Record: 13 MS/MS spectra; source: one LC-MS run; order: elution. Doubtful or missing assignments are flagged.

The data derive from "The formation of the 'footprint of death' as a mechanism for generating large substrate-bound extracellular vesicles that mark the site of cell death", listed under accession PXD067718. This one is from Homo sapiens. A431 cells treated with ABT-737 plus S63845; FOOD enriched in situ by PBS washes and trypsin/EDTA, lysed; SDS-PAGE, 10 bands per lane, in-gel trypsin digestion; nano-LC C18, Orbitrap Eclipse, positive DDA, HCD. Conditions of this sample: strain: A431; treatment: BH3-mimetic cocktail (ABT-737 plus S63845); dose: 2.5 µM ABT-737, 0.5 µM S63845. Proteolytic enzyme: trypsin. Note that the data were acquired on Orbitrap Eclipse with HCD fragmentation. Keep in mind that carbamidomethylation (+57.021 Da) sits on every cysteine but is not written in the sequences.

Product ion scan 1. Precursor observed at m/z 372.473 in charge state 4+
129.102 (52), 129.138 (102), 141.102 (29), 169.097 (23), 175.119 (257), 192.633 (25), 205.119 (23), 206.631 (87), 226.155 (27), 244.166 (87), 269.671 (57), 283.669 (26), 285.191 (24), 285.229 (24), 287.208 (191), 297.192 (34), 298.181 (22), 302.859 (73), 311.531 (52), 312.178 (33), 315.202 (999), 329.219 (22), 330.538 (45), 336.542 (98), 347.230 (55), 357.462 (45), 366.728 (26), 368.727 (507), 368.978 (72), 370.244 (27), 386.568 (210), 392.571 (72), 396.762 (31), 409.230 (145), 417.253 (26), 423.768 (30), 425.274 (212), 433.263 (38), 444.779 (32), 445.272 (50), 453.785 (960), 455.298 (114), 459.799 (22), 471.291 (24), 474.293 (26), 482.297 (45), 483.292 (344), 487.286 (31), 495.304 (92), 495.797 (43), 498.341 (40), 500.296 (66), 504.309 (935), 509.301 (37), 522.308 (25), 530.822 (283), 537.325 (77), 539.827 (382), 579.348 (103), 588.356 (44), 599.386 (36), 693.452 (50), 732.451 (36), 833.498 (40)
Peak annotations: nothing assigned
Candidates: unknown

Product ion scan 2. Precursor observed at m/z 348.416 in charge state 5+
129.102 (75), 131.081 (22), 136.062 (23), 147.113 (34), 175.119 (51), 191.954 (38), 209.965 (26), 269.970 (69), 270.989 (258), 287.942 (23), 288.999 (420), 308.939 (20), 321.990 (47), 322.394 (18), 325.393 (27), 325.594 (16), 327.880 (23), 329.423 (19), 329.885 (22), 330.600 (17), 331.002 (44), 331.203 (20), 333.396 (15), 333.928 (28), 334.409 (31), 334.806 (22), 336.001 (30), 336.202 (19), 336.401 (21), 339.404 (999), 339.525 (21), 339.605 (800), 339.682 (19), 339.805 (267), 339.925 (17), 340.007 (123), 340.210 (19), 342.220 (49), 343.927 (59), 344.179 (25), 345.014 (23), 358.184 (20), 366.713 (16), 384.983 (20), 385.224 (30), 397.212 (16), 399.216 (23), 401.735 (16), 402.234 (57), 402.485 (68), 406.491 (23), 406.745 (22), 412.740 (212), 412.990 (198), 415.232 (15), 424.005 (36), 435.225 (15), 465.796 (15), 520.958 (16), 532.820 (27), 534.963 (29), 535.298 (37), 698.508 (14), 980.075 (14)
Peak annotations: nothing assigned
Candidates: unknown

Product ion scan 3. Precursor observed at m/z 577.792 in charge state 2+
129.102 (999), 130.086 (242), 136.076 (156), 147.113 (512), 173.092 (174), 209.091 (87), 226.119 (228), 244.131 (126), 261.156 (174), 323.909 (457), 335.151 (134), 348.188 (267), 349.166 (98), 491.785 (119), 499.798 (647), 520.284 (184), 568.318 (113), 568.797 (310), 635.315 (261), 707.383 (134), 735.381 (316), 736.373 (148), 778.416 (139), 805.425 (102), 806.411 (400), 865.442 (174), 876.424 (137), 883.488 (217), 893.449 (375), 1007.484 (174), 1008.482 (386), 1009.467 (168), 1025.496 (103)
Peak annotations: y1 147.113 | y3 349.166 | b2 244.131 | b7 806.411 | b8 893.449 | b9 1008.482 | y1-H2O 129.102 | y1-NH3 130.086 | y9-NH3 1009.467 | b2-H2O 226.119 | b8-NH3 876.424 | prec-H2O^2 568.797
Candidates:
- KDSRTAFSDK (confidence 30%)

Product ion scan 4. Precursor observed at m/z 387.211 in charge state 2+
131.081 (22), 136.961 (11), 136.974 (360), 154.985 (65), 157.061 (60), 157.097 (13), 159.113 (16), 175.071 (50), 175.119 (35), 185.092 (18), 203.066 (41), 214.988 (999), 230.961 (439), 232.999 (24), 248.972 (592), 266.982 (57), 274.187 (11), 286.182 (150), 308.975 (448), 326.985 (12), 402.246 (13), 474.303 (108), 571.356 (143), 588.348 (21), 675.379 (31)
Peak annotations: y1 175.119 | y2 274.187 | y4 474.303 | y5 571.356 | y5^2 286.182 | b2 203.066 | a2 175.071
Candidates:
- SDPSIVR (confidence 60%)

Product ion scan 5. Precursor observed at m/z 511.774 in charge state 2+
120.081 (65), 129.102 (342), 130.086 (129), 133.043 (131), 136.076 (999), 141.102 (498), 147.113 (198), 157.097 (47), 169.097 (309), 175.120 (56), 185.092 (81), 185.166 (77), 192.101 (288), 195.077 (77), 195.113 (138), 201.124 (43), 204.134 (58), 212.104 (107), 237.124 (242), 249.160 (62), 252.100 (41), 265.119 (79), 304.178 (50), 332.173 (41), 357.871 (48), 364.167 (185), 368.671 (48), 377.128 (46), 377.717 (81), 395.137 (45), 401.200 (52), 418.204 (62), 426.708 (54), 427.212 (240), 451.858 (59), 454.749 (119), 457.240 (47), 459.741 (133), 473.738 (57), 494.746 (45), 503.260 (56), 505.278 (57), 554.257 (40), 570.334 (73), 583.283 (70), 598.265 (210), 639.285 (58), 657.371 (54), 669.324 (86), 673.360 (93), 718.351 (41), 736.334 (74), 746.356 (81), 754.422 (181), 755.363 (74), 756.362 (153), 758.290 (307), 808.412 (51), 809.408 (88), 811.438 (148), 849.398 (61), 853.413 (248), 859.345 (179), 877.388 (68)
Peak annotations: y1 175.120 | y5 570.334 | y6 657.371 | y7 754.422 | y7^2 377.717 | y8 811.438 | y9^2 454.749 | b2 212.104 | b2-NH3 195.077 | b3-NH3 252.100 | prec-NH3^2 503.260
Candidates:
- NPGPSGPQLR (confidence 90%)

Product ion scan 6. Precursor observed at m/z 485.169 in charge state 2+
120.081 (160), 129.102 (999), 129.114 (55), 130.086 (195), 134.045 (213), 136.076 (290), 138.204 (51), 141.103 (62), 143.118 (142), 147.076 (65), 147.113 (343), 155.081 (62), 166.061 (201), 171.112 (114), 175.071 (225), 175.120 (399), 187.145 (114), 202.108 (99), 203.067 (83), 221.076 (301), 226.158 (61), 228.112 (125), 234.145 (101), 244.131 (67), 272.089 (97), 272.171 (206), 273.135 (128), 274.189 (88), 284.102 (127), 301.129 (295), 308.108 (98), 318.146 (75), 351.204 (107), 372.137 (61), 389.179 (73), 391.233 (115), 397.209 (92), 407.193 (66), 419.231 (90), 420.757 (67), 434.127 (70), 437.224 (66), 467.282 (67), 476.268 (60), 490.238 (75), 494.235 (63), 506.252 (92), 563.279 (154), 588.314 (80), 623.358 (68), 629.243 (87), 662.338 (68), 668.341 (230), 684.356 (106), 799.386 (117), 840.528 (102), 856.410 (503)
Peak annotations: nothing assigned
Candidates: not identified

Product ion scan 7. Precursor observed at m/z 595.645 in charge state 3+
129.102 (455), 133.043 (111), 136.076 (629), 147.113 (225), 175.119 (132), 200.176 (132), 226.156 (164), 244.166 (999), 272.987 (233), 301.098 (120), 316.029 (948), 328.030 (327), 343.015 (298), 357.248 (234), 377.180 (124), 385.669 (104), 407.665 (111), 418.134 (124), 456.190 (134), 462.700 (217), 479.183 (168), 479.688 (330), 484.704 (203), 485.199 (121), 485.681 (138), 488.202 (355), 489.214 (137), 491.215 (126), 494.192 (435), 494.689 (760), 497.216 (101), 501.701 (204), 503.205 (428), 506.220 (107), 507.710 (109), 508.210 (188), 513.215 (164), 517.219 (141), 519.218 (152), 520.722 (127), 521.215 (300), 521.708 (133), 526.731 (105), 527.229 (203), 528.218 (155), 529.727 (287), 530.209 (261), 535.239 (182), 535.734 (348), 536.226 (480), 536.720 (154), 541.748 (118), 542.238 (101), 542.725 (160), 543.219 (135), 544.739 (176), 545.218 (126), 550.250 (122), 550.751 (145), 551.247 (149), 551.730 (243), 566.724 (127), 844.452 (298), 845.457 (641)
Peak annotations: nothing assigned
Candidates: no peptide assigned

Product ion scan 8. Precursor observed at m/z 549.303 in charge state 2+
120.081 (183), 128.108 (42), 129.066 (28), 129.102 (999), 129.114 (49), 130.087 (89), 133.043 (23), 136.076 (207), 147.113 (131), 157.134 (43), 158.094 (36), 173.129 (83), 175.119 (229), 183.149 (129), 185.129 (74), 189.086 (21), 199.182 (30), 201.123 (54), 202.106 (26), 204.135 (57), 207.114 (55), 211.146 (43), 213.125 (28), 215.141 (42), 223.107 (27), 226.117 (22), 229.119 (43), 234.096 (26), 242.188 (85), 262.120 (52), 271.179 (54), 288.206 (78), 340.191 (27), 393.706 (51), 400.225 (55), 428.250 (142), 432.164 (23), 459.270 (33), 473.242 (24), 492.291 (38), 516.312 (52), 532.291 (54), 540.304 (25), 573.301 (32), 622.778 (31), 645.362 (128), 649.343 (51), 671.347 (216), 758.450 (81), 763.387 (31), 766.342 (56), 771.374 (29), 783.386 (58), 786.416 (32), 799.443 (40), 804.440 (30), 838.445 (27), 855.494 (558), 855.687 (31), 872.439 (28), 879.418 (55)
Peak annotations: nothing assigned
Candidates: no reliable match

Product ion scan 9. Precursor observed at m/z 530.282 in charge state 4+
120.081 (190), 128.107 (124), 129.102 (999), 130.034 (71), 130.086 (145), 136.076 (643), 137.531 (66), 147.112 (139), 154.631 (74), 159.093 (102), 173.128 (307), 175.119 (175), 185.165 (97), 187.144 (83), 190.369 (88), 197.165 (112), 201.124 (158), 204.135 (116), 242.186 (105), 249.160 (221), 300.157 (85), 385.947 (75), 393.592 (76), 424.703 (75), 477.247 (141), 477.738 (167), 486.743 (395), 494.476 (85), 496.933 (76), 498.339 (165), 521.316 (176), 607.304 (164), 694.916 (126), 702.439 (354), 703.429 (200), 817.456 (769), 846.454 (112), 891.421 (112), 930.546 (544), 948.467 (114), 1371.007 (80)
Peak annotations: nothing assigned
Candidates: no peptide assigned

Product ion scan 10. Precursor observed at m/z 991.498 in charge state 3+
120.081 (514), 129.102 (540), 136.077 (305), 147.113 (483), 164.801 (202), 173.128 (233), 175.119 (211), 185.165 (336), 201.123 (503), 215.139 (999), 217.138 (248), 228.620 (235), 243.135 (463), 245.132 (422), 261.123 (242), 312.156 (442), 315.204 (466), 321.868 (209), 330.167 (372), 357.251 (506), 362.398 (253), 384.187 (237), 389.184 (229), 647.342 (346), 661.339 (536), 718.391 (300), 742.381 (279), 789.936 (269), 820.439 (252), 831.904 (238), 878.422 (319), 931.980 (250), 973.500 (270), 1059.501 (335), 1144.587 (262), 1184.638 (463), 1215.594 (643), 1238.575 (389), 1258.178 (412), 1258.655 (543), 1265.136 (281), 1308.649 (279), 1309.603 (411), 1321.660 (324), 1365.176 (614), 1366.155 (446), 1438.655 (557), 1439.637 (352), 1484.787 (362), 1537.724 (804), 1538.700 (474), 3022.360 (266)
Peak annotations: nothing assigned
Candidates: unknown

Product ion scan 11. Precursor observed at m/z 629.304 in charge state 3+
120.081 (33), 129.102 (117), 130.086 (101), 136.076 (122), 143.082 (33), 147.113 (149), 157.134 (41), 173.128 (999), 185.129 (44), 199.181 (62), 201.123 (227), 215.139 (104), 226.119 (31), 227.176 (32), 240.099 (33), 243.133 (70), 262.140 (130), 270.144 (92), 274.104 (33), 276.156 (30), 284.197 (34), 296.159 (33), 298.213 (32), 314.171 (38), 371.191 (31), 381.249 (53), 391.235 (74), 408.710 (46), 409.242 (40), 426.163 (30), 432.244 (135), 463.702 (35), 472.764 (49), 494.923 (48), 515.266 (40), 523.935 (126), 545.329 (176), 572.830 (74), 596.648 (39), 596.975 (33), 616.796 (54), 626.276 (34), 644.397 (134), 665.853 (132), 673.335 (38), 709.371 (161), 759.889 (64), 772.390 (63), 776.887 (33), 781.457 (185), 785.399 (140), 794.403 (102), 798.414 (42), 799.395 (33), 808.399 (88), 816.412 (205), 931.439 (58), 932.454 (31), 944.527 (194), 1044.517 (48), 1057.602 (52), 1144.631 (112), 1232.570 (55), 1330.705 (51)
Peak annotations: y1 147.113 | y2 262.140 | y4 432.244 | y5 545.329 | y6 644.397 | y7 781.457 | y7^2 391.235 | y8 944.527 | y8^2 472.764 | y9 1057.602 | y10 1144.631 | y12 1330.705 | y12^2 665.853 | y13^2 709.371 | y14^2 759.889 | b2 201.123 | y1-H2O 129.102 | y1-NH3 130.086 | y15-H3PO4^2 794.403 | b3-H3PO4 270.144 | b4-H3PO4 371.191 | a2 173.128 | prec-H3PO4^3 596.648 | internal-SGE 274.104 | internal-LGL 284.197 | Imm-Y 136.076
Candidates:
- SLS(+79.97)TSGESLYHVLGLDK (confidence 98%)
Another precursor seems to contribute: ELAILLGMLDPAEKDEK/3 at m/z 629.01, with b2 243.133 | y2 276.156 | b3 314.171 | y7 816.412 | y8 931.439 | y9 1044.517

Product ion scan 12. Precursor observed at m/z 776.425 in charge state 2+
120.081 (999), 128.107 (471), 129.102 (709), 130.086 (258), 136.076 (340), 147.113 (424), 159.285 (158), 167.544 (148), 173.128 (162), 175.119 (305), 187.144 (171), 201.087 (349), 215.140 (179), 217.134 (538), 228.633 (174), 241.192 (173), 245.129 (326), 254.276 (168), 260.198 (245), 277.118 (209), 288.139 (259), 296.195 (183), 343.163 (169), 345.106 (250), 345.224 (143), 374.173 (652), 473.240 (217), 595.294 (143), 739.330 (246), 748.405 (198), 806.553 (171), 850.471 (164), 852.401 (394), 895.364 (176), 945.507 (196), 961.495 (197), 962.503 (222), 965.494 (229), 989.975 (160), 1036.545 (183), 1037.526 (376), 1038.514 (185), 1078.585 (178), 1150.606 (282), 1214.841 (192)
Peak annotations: nothing assigned
Candidates: unidentified

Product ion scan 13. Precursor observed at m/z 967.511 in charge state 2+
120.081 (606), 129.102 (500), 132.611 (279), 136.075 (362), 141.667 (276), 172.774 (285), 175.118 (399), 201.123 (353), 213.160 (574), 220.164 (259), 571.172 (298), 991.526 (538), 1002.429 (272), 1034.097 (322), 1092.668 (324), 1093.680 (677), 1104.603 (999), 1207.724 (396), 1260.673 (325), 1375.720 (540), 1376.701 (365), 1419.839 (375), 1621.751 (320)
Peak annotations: nothing assigned
Candidates: no peptide assigned